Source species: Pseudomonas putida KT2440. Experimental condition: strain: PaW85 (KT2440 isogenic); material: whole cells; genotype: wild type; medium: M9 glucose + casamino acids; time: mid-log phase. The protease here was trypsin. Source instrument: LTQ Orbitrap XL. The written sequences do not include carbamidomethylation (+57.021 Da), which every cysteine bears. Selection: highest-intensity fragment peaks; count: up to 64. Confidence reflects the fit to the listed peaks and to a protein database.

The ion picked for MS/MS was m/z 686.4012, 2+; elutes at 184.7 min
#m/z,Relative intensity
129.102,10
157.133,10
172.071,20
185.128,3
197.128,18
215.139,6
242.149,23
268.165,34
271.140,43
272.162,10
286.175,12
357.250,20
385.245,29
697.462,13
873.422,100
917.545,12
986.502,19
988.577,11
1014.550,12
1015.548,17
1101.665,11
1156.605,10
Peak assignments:
697.462,y(6)
917.545,y(8)
988.577,y(9)
1101.665,y(10)
172.071,b(2)
271.140,b(3)
129.102,y(1)-H2O
242.149,int LAG
Possible sequences: {"NGVLAGYPLINLK": 0.90}
Modified residues: none
Theoretical neutral mass: 1370.7922 Da
Explained intensity: 32%
Cleavages seen: 5 of 12
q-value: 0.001
From protein: Elongation factor G 2 (fusB, Q88FI4)
Protein positions: 561-573
Observed mass: 1370.788 Da
Stretches of unproven order: N1-G2, G6-Y7, P8-K13